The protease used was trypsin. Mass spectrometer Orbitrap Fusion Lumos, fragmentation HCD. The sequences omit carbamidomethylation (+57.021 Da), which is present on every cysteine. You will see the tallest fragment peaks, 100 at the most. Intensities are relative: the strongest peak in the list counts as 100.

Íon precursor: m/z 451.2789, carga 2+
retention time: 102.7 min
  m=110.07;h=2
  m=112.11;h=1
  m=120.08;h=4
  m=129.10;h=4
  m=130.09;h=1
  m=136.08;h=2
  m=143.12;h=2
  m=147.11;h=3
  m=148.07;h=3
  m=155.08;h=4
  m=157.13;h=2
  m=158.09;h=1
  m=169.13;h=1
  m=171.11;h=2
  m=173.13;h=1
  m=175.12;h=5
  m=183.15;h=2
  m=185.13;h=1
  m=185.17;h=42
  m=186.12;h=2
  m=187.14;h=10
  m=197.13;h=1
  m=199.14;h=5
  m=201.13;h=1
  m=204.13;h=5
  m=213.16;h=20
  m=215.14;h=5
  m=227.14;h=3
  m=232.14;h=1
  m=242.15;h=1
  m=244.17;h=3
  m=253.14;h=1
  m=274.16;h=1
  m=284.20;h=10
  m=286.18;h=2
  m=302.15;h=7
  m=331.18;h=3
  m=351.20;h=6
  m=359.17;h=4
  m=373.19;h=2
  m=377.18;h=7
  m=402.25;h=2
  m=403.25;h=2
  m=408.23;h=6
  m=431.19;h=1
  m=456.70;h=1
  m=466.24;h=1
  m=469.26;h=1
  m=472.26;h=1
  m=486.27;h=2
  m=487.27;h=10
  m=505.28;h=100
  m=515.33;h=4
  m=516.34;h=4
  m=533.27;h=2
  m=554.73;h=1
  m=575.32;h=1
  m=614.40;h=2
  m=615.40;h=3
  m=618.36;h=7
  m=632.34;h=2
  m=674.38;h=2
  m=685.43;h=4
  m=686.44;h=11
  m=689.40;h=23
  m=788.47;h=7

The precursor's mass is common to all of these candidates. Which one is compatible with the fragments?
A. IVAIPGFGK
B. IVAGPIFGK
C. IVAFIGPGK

Which one? A, IVAIPGFGK.

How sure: very strong, 99%
Peak assignments: 120.08 = imm. F, 129.10 = y(1)-H2O, 130.09 = y(1)-NH3, 143.12 = internal VA-CO, 147.11 = y(1), 155.08 = internal PG, 157.13 = internal AI-CO, 171.11 = internal VA, 185.13 = internal AI, 185.17 = a(2), 186.12 = y(2)-H2O, 204.13 = y(2), 213.16 = b(2), 253.14 = y(5)(2+), 284.20 = b(3), 302.15 = internal PGF, 351.20 = y(3), 359.17 = internal PGFG, 408.23 = y(4), 505.28 = y(5), 618.36 = y(6), 689.40 = y(7), 788.47 = y(8)